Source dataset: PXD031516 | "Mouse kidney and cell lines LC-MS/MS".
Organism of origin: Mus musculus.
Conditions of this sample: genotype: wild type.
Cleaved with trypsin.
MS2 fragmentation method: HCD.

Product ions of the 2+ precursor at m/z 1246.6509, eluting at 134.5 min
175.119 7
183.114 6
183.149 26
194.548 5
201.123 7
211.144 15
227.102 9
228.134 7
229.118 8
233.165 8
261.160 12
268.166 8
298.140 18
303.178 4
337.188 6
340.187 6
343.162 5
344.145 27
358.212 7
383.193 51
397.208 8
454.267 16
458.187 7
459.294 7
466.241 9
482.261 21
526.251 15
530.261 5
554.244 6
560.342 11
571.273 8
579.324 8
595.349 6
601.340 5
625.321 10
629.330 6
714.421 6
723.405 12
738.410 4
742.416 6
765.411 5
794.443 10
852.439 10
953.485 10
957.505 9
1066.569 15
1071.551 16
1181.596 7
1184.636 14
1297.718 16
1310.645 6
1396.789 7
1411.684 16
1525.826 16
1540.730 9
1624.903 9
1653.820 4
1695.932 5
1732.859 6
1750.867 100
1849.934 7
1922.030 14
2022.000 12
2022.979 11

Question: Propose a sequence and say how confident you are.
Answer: LDDLNPEAVEVLLNYAYTAQLK - 0.99

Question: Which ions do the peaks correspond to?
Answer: 201.123 is a_2 | 229.118 is b_2 | 298.140 is internal PEA | 343.162 is internal DLN | 344.145 is b_3 | 397.208 is internal PEAV | 458.187 is internal DDLN | 459.294 is y_4 | 526.251 is internal PEAVE | 554.244 is b_5-NH3 | 560.342 is y_5 | 571.273 is b_5 | 625.321 is internal PEAVEV | 723.405 is y_6 | 794.443 is y_7 | 957.505 is y_8 | 1066.569 is y_19-NH3(2+) | 1071.551 is y_9 | 1181.596 is y_21-NH3(2+) | 1184.636 is y_10 | 1297.718 is y_11 | 1396.789 is y_12 | 1525.826 is y_13 | 1624.903 is y_14 | 1695.932 is y_15 | 1922.030 is y_17

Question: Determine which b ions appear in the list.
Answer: b2, b3 and b5.

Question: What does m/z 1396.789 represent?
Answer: m/z 1396.789 = y_12; the last 12 residues (VLLNYAYTAQLK), charge 1+.

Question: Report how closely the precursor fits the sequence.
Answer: Theoretical m/z 1246.6496; mass error +1.1 ppm.